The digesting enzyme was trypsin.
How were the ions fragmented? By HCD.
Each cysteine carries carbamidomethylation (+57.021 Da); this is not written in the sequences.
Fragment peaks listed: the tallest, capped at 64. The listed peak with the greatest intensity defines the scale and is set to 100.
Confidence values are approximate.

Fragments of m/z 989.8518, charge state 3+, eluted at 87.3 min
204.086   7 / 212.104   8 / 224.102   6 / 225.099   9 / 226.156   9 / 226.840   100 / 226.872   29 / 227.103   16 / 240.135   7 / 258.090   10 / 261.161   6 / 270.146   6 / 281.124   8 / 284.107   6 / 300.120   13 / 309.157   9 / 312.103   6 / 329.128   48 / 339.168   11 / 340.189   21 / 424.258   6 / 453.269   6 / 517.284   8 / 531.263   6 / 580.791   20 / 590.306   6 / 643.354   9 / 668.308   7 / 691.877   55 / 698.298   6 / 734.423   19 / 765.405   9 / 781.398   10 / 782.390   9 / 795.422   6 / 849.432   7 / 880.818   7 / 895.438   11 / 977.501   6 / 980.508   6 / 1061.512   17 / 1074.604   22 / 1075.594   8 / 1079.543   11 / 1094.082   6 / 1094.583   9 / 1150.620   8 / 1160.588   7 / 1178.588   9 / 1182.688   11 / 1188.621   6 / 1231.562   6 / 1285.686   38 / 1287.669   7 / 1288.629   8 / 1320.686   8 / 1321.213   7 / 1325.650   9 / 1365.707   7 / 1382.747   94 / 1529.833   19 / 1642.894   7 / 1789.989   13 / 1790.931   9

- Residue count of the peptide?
  27 residues.

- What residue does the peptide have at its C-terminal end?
  Arginine (R)

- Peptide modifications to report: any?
  None to report.

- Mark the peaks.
  212.104 PN internal, 226.156 PK internal, 227.103 PE internal, 258.090 b2, 261.161 FI internal, 309.157 PPN internal, 329.128 b3, 340.189 PEL internal, 453.269 PELL internal, 643.354 y11(2+), 668.308 b6, 691.877 y12(2+), 734.423 y6, 765.405 y13(2+), 781.398 b7, 895.438 b9, 1061.512 b11-H2O, 1074.604 y9, 1094.082 y20(2+), 1094.583 y20(2+)+i, 1150.620 y21(2+), 1160.588 b12-H2O, 1178.588 b12, 1188.621 y10, 1285.686 y11, 1325.650 b13, 1365.707 y12-NH3, 1382.747 y12, 1529.833 y13, 1642.894 y14, 1789.989 y15

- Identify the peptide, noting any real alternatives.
  CPAPELLGGPSVFIFPPNPKDTLMITR
Confidence: 0.99
Competing matches: n/a

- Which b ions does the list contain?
  b2, b3, b6, b7, b9, b12 and b13.

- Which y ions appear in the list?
  y6, y9, y10, y11, y12, y13, y14, y15, y20 and y21.